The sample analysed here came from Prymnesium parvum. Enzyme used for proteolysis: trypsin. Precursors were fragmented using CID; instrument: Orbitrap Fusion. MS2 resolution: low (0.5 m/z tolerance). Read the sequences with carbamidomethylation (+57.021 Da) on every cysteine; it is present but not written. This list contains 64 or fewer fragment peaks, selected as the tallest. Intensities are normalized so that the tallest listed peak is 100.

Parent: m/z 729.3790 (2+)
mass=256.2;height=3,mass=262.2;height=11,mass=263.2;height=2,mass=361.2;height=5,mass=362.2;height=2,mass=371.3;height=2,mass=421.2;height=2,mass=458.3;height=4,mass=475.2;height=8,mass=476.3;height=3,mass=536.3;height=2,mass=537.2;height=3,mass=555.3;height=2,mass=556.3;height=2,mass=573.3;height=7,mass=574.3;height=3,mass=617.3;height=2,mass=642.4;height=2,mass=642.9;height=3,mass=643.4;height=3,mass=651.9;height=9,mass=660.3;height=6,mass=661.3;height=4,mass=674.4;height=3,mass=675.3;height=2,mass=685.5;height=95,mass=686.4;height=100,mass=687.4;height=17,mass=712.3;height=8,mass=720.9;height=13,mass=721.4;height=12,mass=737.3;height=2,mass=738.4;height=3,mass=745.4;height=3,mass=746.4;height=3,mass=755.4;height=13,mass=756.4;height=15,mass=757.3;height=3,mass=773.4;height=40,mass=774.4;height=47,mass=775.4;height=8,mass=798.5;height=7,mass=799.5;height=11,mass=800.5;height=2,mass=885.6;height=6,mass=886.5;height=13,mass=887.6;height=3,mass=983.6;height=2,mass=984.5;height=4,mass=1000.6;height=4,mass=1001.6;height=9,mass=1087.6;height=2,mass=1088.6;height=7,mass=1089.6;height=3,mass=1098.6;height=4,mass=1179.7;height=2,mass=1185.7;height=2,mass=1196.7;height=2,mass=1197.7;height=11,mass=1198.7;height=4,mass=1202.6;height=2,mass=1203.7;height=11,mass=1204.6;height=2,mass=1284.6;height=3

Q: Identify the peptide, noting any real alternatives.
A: GVVDSDSLPLNVSR (confident, 99%)

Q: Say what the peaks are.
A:
256.2  b3
262.2  y2
361.2  y3
371.3  b4
475.2  y4
476.3  y4 iso1
555.3  b6-H2O
573.3  b6
574.3  b6 iso1
642.4  b7-H2O
660.3  b7
685.5  y6
721.4  precursor-NH3++
755.4  b8-H2O
756.4  b8-NH3
757.3  b8-NH3 iso1
773.4  b8
798.5  y7
885.6  y8
1000.6  y9
1087.6  y10
1179.7  b12-NH3
1185.7  y11-NH3
1196.7  b12
1202.6  y11
1284.6  y12-NH3

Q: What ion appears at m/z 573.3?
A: The signal at m/z 573.3 is annotated b6: the first 6 residues (GVVDSD), charge 1+.

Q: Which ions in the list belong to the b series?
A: b3, b4, b6, b7, b8 and b12.

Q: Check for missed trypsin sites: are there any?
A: There are none.

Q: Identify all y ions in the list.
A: y2, y3, y4, y6, y7, y8, y9, y10 and y11.